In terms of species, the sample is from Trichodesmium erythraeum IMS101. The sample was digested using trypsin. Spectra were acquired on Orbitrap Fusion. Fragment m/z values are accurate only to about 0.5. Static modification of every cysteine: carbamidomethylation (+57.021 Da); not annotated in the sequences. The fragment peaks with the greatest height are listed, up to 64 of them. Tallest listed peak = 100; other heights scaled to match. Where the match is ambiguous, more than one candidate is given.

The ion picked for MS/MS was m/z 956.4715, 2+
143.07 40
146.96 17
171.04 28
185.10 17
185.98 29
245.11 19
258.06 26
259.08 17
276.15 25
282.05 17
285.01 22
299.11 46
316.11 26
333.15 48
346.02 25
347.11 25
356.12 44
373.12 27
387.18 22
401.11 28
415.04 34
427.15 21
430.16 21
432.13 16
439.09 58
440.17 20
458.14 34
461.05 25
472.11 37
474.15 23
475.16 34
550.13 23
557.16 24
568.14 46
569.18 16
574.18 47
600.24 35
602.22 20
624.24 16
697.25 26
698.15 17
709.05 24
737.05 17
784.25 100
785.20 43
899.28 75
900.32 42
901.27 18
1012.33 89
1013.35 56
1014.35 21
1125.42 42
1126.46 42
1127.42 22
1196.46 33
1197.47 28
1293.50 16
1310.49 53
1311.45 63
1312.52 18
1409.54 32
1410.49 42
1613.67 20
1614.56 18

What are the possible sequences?
GLQGFVNALLDSEEYEK
Assignment confidence: confident, 99%
Competing matches: nothing close

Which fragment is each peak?
143.07	a2
146.96	y1
171.04	b2
258.06	y2-H2O
276.15	y2
282.05	b3-NH3
299.11	b3
356.12	b4
439.09	y3
440.17	y3 isotope
475.16	a5
550.13	y4-H2O
568.14	y4
569.18	y4 isotope
574.18	a6
602.22	b6
697.25	y5
784.25	y6
785.20	y6 isotope
899.28	y7
1012.33	y8
1013.35	y8 isotope
1125.42	y9
1196.46	y10
1293.50	y11-NH3
1310.49	y11
1409.54	y12
1613.67	y14
1614.56	y14 isotope

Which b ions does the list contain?
b2, b3, b4 and b6.

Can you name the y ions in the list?
y1, y2, y3, y4, y5, y6, y7, y8, y9, y10, y11, y12 and y14.

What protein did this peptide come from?
Phycobilisome linker polypeptide (Tery_2486, Q111Y0), residues 135 to 151.

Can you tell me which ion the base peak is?
At m/z 784.25: y6, corresponding to the last 6 residues (SEEYEK), charge 1+.